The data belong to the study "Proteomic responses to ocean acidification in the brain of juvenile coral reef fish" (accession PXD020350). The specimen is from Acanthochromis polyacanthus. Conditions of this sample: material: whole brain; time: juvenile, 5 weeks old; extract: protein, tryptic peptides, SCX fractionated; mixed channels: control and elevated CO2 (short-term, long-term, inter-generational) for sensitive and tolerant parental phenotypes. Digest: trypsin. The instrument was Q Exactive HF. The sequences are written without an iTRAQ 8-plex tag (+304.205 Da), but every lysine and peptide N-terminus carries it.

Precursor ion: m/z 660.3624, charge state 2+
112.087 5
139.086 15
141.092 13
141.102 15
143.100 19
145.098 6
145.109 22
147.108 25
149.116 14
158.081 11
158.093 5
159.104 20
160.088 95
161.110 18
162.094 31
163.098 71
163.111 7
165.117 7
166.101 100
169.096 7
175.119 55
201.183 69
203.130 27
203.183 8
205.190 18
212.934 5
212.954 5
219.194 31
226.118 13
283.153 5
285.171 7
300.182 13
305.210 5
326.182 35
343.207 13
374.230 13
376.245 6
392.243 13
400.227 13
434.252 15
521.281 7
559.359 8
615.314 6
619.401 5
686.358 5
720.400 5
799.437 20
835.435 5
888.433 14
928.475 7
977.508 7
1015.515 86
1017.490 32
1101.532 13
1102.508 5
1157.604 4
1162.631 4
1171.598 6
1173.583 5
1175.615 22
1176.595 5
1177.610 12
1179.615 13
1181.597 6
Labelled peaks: {"175.119": "y1 +R", "343.207": "y3 +PA", "799.437": "y9", "400.227": "y9^2", "928.475": "y10 +E", "392.243": "b1 +S", "521.281": "b2 +E", "835.435": "b6", "977.508": "b8 +AA", "158.093": "y1-NH3", "326.182": "y3-NH3", "112.087": "imm. R-NH3", "305.210": "cleaved tag"}
Candidate: SEGGLSAAPAR
Confidence: 99%
Mods: only the fixed ones; Molecular formula: C48[13C]7H94N17[15N]O19; Theoretical neutral mass: 1318.7148 Da; Explained intensity: 16%; Source protein: Adaptor related protein complex 3 subunit sigma 2 (A0A3Q1FZ32); Stretches of unproven order: G3-S6, P9-A10